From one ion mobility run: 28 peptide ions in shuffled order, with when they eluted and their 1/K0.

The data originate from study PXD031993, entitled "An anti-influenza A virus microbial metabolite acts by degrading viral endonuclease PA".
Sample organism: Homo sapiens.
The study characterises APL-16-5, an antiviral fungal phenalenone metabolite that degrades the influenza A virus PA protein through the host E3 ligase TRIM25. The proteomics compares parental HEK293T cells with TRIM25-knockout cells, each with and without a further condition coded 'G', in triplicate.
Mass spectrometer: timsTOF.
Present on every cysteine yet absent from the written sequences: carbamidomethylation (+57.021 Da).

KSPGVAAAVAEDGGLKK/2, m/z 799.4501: 16.9 min, 1/K0 1.141
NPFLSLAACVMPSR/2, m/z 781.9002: 76.3 min, 1/K0 1.045
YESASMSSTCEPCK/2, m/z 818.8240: 12.5 min, 1/K0 1.042
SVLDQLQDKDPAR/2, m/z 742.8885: 34.2 min, 1/K0 1.044
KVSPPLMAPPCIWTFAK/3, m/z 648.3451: 72.7 min, 1/K0 0.843
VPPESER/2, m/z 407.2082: 8.8 min, 1/K0 0.785
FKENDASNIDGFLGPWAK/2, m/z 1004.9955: 64.0 min, 1/K0 1.211
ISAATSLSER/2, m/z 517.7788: 17.0 min, 1/K0 0.871
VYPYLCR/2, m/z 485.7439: 29.5 min, 1/K0 0.836
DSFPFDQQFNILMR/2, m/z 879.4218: 83.7 min, 1/K0 1.090
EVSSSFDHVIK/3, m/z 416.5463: 25.7 min, 1/K0 0.771
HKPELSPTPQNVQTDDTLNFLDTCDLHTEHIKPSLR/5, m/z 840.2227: 50.4 min, 1/K0 1.029
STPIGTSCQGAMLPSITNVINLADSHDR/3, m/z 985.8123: 78.3 min, 1/K0 1.038
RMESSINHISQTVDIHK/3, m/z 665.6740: 22.3 min, 1/K0 0.930
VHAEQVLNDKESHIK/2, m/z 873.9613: 10.5 min, 1/K0 1.140
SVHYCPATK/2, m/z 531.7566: 7.4 min, 1/K0 0.908
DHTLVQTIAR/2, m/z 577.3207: 24.9 min, 1/K0 0.922
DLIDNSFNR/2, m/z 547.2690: 37.3 min, 1/K0 0.875
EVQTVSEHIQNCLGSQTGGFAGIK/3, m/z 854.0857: 50.1 min, 1/K0 0.971
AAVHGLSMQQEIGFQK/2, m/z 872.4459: 38.3 min, 1/K0 1.132
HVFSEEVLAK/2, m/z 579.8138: 25.6 min, 1/K0 0.924
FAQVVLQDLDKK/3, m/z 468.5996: 42.1 min, 1/K0 0.785
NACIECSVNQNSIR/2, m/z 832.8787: 23.5 min, 1/K0 1.059
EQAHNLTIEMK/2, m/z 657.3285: 22.1 min, 1/K0 0.965
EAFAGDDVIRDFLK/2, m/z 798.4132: 71.2 min, 1/K0 1.089
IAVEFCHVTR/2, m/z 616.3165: 29.0 min, 1/K0 0.945
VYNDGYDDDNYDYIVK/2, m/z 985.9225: 43.8 min, 1/K0 1.159
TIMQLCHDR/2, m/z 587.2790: 17.7 min, 1/K0 0.931